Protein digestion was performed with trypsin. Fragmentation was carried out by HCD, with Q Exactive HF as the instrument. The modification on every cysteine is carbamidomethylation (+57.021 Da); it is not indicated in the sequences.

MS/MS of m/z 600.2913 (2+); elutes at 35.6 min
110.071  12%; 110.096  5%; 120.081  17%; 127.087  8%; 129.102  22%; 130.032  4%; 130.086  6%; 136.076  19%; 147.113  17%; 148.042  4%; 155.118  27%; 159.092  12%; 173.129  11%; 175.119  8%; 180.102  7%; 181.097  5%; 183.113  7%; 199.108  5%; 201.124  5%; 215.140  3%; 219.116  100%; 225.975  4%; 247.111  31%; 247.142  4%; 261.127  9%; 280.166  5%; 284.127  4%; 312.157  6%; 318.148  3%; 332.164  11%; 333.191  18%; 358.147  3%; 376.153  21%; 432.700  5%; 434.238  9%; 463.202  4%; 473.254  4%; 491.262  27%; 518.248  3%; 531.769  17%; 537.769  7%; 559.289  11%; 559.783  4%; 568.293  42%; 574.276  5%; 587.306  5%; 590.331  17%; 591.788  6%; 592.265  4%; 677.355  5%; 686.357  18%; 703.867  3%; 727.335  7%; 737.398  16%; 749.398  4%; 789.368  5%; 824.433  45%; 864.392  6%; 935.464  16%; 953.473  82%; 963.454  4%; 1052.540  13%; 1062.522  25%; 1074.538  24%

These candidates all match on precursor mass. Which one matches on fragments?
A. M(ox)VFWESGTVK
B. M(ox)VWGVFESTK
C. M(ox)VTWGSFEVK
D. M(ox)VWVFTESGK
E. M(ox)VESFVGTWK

E

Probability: 0.99
What each peak is: 120.081: F immonium | 129.102: y1-18 | 130.086: y1-17 | 147.113: y1 | 159.092: W immonium | 183.113: b2-64 | 219.116: a2 | 247.111: b2 | 247.142: FV internal | 312.157: b3-64 | 333.191: y2 | 358.147: b3-18 | 376.153: b3 | 434.238: y3 | 473.254: y4-18 | 491.262: y4 | 568.293: prec-64(2+) | 590.331: y5 | 591.788: prec-17(2+) | 737.398: y6 | 824.433: y7 | 935.464: y8-18 | 953.473: y8 | 1052.540: y9